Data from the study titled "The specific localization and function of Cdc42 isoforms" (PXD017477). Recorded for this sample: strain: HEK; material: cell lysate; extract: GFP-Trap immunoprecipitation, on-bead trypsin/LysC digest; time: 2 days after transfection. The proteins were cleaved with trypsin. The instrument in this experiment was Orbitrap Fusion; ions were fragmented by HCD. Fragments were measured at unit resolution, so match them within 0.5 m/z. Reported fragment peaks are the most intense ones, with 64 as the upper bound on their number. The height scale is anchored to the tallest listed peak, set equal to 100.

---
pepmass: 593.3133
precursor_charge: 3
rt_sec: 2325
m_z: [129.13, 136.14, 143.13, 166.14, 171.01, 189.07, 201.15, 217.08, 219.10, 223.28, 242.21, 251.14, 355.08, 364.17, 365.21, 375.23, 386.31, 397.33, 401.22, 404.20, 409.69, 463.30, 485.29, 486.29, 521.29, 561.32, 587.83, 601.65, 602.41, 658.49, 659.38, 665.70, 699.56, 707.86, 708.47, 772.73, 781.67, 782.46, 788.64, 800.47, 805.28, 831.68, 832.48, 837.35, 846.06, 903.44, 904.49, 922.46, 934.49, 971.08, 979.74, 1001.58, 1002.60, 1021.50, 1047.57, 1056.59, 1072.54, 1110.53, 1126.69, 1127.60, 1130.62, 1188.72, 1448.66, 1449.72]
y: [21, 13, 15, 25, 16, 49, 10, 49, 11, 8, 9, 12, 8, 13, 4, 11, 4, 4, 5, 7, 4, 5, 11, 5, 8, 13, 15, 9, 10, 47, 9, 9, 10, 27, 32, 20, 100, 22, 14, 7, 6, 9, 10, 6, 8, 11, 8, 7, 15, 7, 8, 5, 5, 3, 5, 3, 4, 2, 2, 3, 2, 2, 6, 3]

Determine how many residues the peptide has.
It contains 15 residues.

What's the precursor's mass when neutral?
In daltons, 1776.918, from (m/z − 1.00728) × 3.

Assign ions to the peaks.
ion	m/z
y4	375.23
y5 +W	561.32
y7(2+) +EK	409.69
y10(2+) +LRD	601.65
y11(2+) +I	658.49
y12(2+) +V	707.86
y13(2+) +F	781.67
y14(2+) +E	846.06
b2 +SE	217.08
b3 +F	364.17
b4 +V	463.30
y1-H2O	129.13
y7-H2O	800.47
y13-H2O(2+)	772.73
a2	189.07
b3 13C	365.21

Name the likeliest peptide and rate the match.
SEFVILRDEKWGGNK, 99%

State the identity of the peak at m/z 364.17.
The peak at m/z 364.17 is assigned to b3, which represents the first 3 residues (SEF), charge 1+.

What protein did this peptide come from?
Tyrosine--tRNA ligase, cytoplasmic (YARS1, P54577), residues 273 to 287.

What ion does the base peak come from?
The identity of the m/z 781.67 peak is y13(2+): the last 13 residues (FVILRDEKWGGNK), charge 2+.

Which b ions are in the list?
b2, b3 and b4.